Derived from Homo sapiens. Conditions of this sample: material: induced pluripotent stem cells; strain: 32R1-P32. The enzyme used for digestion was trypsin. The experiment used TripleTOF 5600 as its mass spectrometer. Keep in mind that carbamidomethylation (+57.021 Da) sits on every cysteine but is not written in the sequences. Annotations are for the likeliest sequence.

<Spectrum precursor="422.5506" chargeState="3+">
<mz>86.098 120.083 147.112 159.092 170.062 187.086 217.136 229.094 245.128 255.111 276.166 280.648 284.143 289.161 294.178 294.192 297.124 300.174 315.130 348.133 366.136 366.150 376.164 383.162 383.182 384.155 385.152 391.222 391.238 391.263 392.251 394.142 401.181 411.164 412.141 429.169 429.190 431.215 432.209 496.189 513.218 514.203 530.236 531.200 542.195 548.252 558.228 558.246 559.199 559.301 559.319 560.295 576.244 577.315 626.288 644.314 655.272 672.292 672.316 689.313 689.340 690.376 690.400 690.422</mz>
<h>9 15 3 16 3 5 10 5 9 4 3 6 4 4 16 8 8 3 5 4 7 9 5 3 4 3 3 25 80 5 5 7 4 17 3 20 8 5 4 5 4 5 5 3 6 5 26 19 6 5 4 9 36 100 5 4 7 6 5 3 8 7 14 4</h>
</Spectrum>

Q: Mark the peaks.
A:
- Imm-L/I, 86.098
- Imm-F, 120.083
- y1, 147.112
- Imm-W, 159.092
- int PF-CO, 217.136
- int NN, 229.094
- int PF, 245.128
- y4-NH3++, 280.648
- y4++, 289.161
- y2, 294.178
- b3-H2O, 297.124
- b3, 315.130
- int NNF, 376.164
- y3, 391.238
- a4, 401.181
- b4-H2O, 411.164
- b4-NH3, 412.141
- b4, 429.169
- b5-H2O, 558.228
- y4-H2O, 559.301
- y4-NH3, 560.295
- b5, 576.244
- y4, 577.315
- b6-NH3, 672.292
- b6, 689.313
- y5, 690.400

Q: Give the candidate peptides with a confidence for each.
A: EANNFLWPFK [near certain, 99%]

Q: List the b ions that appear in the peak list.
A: b3, b4, b5 and b6.

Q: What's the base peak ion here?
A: Assignment for m/z 577.315: y4, i.e. the last 4 residues (WPFK), charge 1+.

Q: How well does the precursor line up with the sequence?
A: Computed m/z 422.5486, giving +4.7 ppm error.